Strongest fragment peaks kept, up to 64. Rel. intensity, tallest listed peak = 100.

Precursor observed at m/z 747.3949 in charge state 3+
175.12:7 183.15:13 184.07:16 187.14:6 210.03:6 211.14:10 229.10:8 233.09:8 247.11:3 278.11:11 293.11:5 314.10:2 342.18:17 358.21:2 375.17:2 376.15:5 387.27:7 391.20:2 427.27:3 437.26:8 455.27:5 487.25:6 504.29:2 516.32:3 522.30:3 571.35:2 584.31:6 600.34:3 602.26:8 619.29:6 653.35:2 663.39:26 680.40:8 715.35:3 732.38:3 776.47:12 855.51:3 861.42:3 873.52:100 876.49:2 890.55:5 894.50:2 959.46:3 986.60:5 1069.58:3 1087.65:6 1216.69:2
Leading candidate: YNPMLIEYETLPIFELVR
ID confidence: 99%
Other possibilities: none close
Mass error: +1.3 ppm
Matched intensity: 78%
Cleavages seen: 14 of 17
Measured neutral mass: 2239.163 Da
Order not fixed by the main ion series: Y1-N2, M4-L5, L16-V17
Peak labels: 175.12 is y1 | 183.15 is LP-CO internal | 211.14 is LP internal | 229.10 is PM internal | 278.11 is b2 | 293.11 is EY internal | 342.18 is PML internal | 358.21 is MLI internal | 375.17 is b3 | 387.27 is y3 | 437.26 is y7 2+ | 455.27 is PMLI internal | 487.25 is PIFE internal | 516.32 is y4 | 584.31 is PMLIE internal | 600.34 is y10-NH3 2+ | 602.26 is b5-NH3 | 619.29 is b5 | 663.39 is y5 | 715.35 is b6-NH3 | 732.38 is b6 | 776.47 is y6 | 855.51 is y7-H2O | 861.42 is b7 | 873.52 is y7 | 986.60 is y8 | 1087.65 is y9 | 1216.69 is y10

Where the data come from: The sample was obtained from Salmo salar. Conditions of this sample: material: blood plasma. Peptides were generated by digestion with trypsin. MS used: Q Exactive.